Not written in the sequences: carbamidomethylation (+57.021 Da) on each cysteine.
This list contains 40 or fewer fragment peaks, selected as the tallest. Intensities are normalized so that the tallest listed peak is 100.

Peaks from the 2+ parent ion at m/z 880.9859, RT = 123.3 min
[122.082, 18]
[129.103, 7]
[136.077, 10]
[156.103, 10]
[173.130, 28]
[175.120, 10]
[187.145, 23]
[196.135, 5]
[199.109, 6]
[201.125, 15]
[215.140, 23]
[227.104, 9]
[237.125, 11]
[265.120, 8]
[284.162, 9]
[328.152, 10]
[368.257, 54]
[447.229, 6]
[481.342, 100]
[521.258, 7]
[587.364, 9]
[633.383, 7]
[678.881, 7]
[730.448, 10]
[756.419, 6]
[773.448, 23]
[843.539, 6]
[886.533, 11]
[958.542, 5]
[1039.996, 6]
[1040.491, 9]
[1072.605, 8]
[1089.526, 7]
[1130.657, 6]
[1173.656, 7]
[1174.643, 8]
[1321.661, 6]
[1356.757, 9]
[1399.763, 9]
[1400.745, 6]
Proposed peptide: TLFPETWLWQIK(+43.01)R, 0.85; else none of these, 0.15
Molecular formula: C85H125N21O20; Theoretical neutral mass: 1759.9410 Da; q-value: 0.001; From protein: Putative alpha-macroglobulin (A0A4D5RM39); Precursor neutral mass: 1759.957 Da; Residues the ladder does not order: T1-L2, P4-E5, Q10-K12
Labelled peaks: 175.120: y1, 187.145: a2, 215.140: b2, 328.152: PET internal, 587.364: y4, 756.419: y5-NH3, 773.448: y5, 886.533: y6, 1072.605: y7, 1173.656: y8, 1399.763: y10

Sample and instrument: Species in the dataset: Ixodes scapularis and Oryctolagus cuniculus. The sample: extract: urea protein extract, trypsin digest. Digestion was done with trypsin. MS/MS acquired on Q Exactive HF.